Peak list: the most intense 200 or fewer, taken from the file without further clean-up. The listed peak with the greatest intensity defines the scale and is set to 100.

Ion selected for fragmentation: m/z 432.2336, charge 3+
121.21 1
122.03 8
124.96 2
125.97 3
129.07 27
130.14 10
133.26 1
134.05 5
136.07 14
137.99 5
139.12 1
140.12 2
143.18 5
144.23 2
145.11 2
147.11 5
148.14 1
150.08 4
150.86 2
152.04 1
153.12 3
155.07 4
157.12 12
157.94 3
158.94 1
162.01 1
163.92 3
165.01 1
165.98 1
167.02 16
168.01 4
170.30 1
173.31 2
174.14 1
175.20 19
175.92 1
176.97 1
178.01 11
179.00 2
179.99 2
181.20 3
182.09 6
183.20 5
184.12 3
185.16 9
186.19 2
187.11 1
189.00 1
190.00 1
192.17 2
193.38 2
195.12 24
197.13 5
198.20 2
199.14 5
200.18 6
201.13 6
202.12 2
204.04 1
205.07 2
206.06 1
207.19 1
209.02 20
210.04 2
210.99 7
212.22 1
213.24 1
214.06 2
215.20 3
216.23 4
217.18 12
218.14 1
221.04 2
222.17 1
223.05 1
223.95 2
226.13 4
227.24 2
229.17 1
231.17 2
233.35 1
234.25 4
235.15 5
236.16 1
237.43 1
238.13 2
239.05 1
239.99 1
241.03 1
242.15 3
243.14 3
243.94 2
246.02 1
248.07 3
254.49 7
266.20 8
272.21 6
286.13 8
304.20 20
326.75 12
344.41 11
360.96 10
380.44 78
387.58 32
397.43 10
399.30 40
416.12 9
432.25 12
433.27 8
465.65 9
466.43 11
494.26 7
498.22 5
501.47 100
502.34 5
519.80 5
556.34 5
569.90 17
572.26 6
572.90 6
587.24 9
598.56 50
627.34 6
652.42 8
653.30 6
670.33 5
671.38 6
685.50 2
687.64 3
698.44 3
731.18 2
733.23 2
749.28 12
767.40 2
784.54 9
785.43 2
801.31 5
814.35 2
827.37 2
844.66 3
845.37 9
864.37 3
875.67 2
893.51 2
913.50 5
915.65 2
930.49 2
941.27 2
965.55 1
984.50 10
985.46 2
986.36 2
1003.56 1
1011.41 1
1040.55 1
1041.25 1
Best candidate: VGHAEIVREER (prob. 99%)
Calculated mass: 1293.6789 Da
Error: +0.0 ppm
Explained intensity: 42%
Cleavages seen: 8 of 10
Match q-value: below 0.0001
Organism: Mycolicibacterium smegmatis
Order not shown by the fragments: I6-R8
Peak annotations: a2 at 129.07 | b2 at 157.12 | y1 at 175.20 | y3^2+ at 217.18 | a3 at 266.20 | y2 at 304.20 | y9^3+ at 380.44 | y10^3+ at 399.30 | y3-17 at 416.12 | y7^2+ at 465.65 | b5 at 494.26 | y8^2+ at 501.47 | y9^2+ at 569.90 | y10^2+ at 598.56 | y8-17 at 984.50 | y8-17 isotope at 985.46

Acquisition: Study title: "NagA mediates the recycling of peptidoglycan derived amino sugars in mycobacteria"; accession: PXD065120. Species sampled: Mycolicibacterium smegmatis. Conditions of this sample: material: whole cells; medium: Middlebrook 7H9; time: mid-exponential phase (OD600 0.8); genotype: nagA deletion mutant. Digestion of the proteins employed trypsin. These spectra were measured on Orbitrap Fusion. MS2 resolution: low (0.5 m/z tolerance).